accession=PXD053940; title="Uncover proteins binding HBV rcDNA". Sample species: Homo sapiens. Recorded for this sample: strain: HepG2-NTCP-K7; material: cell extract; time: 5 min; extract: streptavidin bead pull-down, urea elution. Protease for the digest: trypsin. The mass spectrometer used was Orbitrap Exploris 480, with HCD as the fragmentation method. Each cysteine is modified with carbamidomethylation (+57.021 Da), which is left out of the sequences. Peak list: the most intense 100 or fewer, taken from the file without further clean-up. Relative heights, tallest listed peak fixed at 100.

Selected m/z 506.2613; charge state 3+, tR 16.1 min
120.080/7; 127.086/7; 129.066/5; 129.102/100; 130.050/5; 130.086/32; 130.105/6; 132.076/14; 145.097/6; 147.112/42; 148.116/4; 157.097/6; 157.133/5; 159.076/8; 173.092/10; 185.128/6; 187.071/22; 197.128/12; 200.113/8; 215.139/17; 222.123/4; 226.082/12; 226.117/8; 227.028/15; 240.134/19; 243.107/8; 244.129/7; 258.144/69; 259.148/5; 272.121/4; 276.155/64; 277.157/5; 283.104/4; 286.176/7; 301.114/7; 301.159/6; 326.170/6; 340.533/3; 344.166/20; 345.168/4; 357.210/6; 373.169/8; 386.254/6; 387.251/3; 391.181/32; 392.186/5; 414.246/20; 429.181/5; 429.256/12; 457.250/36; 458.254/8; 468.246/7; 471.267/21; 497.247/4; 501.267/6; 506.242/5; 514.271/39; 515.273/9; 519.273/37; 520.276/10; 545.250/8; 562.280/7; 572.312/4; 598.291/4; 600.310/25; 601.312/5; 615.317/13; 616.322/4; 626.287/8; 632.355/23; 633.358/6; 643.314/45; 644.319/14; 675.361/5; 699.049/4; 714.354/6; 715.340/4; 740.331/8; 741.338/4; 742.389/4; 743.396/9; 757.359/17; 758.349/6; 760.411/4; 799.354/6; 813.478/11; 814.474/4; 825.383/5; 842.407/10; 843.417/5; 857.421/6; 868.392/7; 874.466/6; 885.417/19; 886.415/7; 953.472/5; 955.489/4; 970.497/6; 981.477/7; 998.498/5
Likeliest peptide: [Carbamyl]-RGSIGENQIKDEK
Estimated confidence: high
Theoretical neutral mass: 1515.7641 Da | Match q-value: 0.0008 | Taxon: Homo sapiens | Neutral mass: 1515.762 Da | Residues whose order the peaks leave open: G2-S3
Ions assigned: y1 at 147.112; y2 at 276.155; y3 at 391.181; y4 at 519.273; y5 at 632.355; y6 at 760.411; y7 at 874.466; b1 at 200.113; b3 at 344.166; b4 at 457.250; b5 at 514.271; b6 at 643.314; b7 at 757.359; b8 at 885.417; b9 at 998.498; y1-H2O at 129.102; y1-NH3 at 130.086; y2-H2O at 258.144; y3-H2O at 373.169; y4-H2O at 501.267; y6-NH3 at 743.396; b5-NH3 at 497.247; b6-NH3 at 626.287; b7-NH3 at 740.331; b8-NH3 at 868.392; b9-NH3 at 981.477; a4 at 429.256; a6 at 615.317; a8 at 857.421; a9 at 970.497; int. GE-CO at 159.076; int. GE at 187.071; int. NQ at 243.107; int. KD at 244.129; int. GEN-H2O at 283.104; int. GEN at 301.114; int. IKD at 357.210; y1-H2O iso1 at 130.105; y1 iso1 at 148.116; y2-H2O iso1 at 259.148; y2 iso1 at 277.157; b3 iso1 at 345.168; y3 iso1 at 392.186; b4 iso1 at 458.254; b5 iso1 at 515.273; y4 iso1 at 520.276; a6 iso1 at 616.322; y5 iso1 at 633.358; b6 iso1 at 644.319; b7-NH3 iso1 at 741.338; b8 iso1 at 886.415